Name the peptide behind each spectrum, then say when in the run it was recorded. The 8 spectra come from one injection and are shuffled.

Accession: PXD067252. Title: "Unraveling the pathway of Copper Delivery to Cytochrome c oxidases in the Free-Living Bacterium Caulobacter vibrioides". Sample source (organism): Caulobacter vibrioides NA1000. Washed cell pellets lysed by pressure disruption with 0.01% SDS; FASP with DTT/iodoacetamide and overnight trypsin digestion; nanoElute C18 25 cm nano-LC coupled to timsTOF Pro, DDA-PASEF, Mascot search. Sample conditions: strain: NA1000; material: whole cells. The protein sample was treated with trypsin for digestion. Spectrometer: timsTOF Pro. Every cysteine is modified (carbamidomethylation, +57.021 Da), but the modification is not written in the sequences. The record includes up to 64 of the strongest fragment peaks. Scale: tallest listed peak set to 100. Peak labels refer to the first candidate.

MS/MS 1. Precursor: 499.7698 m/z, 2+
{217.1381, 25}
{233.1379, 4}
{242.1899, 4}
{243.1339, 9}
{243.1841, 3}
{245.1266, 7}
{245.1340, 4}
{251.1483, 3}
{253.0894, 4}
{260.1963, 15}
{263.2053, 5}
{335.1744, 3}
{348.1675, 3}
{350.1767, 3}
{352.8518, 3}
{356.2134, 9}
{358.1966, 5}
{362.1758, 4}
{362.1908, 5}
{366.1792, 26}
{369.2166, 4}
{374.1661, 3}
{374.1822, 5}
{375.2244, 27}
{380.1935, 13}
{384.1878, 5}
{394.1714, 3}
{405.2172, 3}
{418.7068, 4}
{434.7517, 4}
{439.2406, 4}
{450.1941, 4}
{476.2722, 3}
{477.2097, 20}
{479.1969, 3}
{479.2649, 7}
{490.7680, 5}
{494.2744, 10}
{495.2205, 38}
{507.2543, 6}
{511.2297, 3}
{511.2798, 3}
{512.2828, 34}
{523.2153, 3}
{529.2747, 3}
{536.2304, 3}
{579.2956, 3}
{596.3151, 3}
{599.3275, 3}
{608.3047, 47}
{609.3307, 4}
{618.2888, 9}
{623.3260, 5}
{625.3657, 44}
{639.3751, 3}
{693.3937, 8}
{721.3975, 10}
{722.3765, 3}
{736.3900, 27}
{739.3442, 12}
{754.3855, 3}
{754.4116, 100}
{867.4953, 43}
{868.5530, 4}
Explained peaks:
- 260.1963: y2
- 375.2244: y3
- 512.2828: y4
- 625.3657: y5
- 754.4116: y6
- 867.4953: y7
- 245.1340: b2
- 739.3442: b6
- 358.1966: y3-NH3
- 494.2744: y4-H2O
- 217.1381: a2
- 490.7680: precursor-H2O++
- 243.1339: int(LE)
- 251.1483: int(LH)
- 366.1792: int(LHD)
- 380.1935: int(ELH)
- 479.2649: int(LHDL)
- 495.2205: int(ELHD)
Rank 1: MLELHDLK
Assignment confidence: near certain
Retention time: 29.3 min

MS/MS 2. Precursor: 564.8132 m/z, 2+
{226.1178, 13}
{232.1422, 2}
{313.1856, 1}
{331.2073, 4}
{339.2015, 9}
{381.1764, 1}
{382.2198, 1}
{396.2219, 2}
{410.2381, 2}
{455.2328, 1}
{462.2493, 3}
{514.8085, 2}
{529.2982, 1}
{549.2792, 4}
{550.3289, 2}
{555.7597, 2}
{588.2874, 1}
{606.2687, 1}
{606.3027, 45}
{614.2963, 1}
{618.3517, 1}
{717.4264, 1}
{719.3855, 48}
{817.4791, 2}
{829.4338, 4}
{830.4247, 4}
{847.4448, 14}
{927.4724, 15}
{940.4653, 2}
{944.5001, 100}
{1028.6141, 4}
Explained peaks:
- 232.1422: y2
- 331.2073: y3
- 462.2493: y4
- 549.2792: y5
- 606.3027: y6
- 719.3855: y7
- 847.4448: y8
- 944.5001: y9
- 529.2982: y10++
- 410.2381: b4
- 588.2874: y6-H2O
- 829.4338: y8-H2O
- 830.4247: y8-NH3
- 927.4724: y9-NH3
- 226.1178: int(PQ)
- 339.2015: int(IPQ)
- 396.2219: int(PQIG)
- 614.2963: int(PQIGSM)
Rank 1: AIPQIGSMVGR
Assignment confidence: near certain
Retention time: 35.0 min

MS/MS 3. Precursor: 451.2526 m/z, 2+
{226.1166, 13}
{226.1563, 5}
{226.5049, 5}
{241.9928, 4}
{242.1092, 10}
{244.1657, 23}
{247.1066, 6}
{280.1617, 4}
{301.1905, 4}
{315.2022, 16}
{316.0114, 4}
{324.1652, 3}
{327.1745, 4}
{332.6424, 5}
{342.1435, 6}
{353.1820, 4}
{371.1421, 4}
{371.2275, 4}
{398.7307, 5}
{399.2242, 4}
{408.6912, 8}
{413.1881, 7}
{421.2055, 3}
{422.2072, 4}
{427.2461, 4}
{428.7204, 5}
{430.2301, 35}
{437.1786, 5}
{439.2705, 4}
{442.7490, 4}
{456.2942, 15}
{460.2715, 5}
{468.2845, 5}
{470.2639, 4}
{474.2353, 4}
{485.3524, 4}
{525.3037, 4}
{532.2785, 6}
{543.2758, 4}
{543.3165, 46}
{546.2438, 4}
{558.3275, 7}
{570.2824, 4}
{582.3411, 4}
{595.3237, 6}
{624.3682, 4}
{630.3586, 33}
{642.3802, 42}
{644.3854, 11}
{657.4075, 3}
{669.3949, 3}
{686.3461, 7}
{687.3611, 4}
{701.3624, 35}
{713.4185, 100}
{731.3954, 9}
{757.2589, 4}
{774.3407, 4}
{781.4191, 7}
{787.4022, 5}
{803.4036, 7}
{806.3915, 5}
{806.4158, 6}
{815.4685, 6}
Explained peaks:
- 244.1657: y2
- 315.2022: y3
- 430.2301: y4
- 543.3165: y5
- 642.3802: y6
- 713.4185: y7
- 226.1563: y2-H2O
- 525.3037: y5-H2O
- 624.3682: y6-H2O
- 398.7307: y8-H2O++
- 399.2242: y8-NH3++
Rank 1: STAVLDAPK
Assignment confidence: near certain
Retention time: 21.7 min

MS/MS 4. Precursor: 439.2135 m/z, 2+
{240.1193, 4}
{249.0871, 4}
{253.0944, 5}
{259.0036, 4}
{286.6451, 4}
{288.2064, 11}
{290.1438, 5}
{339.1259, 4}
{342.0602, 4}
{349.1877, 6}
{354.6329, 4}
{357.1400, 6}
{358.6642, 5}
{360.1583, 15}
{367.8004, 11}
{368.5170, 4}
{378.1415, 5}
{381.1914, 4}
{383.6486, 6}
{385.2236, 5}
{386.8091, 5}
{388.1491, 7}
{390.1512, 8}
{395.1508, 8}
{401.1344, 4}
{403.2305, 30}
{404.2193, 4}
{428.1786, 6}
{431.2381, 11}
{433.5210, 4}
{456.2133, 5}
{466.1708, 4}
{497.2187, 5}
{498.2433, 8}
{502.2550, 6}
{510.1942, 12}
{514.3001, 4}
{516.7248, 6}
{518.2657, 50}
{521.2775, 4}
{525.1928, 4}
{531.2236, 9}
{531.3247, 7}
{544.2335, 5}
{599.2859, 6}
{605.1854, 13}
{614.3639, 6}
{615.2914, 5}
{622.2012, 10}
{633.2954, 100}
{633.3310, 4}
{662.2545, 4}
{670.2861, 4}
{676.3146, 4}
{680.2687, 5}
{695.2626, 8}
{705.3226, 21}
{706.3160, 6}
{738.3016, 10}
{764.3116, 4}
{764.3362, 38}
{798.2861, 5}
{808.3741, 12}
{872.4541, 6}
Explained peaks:
- 431.2381: y4
- 518.2657: y5
- 633.2954: y6
- 764.3362: y7
- 360.1583: b3
- 615.2914: y6-H2O
- 388.1491: int(DSAN)
Rank 1: LMDSANAR
Assignment confidence: near certain
Retention time: 15.1 min

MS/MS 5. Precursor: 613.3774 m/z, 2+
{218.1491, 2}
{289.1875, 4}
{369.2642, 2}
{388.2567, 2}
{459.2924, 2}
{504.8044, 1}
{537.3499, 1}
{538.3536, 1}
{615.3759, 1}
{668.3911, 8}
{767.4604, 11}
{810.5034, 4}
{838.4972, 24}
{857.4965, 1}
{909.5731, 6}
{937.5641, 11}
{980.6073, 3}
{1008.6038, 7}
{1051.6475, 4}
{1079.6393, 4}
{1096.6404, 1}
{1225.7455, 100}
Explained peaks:
- 218.1491: y2
- 289.1875: y3
- 388.2567: y4
- 459.2924: y5
- 857.4965: y9
- 369.2642: b3
- 537.3499: b5
- 668.3911: b6
- 767.4604: b7
- 838.4972: b8
- 937.5641: b9
- 1008.6038: b10
- 504.8044: b10++
- 1079.6393: b11
- 810.5034: a8
- 909.5731: a9
- 980.6073: a10
- 1051.6475: a11
- 1225.7455: precursor
Rank 1: LVRPAMVAVAAK
Assignment confidence: near certain
Retention time: 27.8 min

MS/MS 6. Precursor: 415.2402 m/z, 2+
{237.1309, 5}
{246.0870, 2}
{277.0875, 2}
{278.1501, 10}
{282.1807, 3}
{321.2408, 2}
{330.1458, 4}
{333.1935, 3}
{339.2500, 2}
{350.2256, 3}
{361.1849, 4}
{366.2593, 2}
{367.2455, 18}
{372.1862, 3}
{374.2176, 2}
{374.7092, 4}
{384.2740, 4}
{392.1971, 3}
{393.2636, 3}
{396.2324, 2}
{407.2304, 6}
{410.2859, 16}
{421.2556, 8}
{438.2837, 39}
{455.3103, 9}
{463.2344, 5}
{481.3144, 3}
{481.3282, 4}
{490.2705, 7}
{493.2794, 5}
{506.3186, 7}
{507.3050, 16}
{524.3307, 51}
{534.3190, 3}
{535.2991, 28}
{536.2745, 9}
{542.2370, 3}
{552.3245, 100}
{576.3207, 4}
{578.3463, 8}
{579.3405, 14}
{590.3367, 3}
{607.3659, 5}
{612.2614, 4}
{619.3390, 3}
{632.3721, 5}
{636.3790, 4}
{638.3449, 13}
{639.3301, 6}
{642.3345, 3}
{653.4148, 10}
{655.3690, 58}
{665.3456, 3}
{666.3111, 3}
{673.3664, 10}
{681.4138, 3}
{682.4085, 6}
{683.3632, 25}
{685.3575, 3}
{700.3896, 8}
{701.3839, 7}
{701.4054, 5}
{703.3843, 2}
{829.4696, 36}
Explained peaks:
- 278.1501: y2
- 392.1971: y3
- 463.2344: y4
- 576.3207: y5
- 673.3664: y6
- 367.2455: b3
- 438.2837: b4
- 552.3245: b5
- 683.3632: b6
- 237.1309: b2-NH3
- 421.2556: b4-NH3
- 534.3190: b5-H2O
- 535.2991: b5-NH3
- 665.3456: b6-H2O
- 339.2500: a3
- 410.2859: a4
- 524.3307: a5
- 655.3690: a6
- 829.4696: precursor
- 282.1807: int(PLA)
Rank 1: RPLANMK
Assignment confidence: near certain
Retention time: 14.0 min

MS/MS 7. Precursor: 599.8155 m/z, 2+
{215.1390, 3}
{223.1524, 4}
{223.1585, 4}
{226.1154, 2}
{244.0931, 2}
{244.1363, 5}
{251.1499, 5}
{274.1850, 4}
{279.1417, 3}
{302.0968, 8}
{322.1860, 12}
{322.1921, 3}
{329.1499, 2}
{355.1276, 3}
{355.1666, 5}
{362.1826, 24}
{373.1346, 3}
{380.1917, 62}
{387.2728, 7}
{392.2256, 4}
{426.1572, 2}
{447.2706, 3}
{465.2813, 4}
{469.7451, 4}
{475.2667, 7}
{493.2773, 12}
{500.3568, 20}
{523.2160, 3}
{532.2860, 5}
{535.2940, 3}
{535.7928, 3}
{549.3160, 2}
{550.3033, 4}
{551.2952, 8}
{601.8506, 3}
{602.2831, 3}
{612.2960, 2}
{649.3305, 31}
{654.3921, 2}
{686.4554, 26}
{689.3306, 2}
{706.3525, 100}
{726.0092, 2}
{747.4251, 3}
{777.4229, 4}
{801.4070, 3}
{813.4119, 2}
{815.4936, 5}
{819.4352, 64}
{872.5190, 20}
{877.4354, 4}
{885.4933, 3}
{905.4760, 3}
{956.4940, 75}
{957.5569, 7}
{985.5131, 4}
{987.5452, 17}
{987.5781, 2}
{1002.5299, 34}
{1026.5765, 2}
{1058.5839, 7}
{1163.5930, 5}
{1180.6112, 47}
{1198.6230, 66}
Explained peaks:
- 322.1860: y2
- 649.3305: y5
- 706.3525: y6
- 819.4352: y7
- 956.4940: y8
- 535.2940: y9++
- 380.1917: b3
- 493.2773: b4
- 550.3033: b5
- 877.4354: b8
- 689.3306: y6-NH3
- 469.7451: y8-H2O++
- 362.1826: b3-H2O
- 475.2667: b4-H2O
- 532.2860: b5-H2O
- 215.1390: a2
- 465.2813: a4
- 1198.6230: precursor
- 251.1499: int(IH)
- 535.7928: y9++ 13C
Rank 1: EIHLGPTEFR
Assignment confidence: near certain
Retention time: 31.8 min

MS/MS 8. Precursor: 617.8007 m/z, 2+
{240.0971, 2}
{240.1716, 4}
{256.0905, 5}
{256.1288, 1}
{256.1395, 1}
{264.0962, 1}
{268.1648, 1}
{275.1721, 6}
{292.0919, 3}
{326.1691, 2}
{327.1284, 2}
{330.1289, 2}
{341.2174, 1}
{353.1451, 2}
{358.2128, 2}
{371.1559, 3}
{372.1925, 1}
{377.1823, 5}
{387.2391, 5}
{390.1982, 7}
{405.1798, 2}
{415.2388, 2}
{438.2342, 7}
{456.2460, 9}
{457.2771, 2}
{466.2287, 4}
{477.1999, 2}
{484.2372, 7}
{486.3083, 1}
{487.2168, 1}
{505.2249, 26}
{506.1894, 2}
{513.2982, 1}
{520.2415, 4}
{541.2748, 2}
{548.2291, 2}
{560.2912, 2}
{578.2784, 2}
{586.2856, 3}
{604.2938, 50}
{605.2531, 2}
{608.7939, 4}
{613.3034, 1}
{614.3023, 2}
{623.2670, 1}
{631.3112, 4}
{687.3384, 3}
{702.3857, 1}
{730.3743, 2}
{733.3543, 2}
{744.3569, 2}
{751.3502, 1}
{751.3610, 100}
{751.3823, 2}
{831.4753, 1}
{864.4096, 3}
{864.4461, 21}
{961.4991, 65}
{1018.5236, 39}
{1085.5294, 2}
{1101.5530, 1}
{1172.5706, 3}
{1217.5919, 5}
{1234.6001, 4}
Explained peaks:
- 275.1721: y3
- 390.1982: y4
- 505.2249: y5
- 604.2938: y6
- 751.3610: y7
- 864.4461: y8
- 961.4991: y9
- 1018.5236: y10
- 560.2912: y11++
- 371.1559: b4
- 484.2372: b5
- 631.3112: b6
- 730.3743: b7
- 487.2168: y5-H2O
- 586.2856: y6-H2O
- 733.3543: y7-H2O
- 1101.5530: y11-H2O
- 256.0905: b3-H2O
- 353.1451: b4-H2O
- 466.2287: b5-H2O
- 613.3034: b6-H2O
- 456.2460: a5
- 702.3857: a7
- 608.7939: precursor-H2O++
- 1234.6001: precursor
- 256.1288: int(TGP)
- 268.1648: int(GPI)
- 330.1289: int(VDD)
- 358.2128: int(PIF)
- 477.1999: int(FVDD)
- 687.3384: int(PIFVDD)
Rank 1: DTGPIFVDDAGK
Assignment confidence: near certain
Retention time: 32.3 min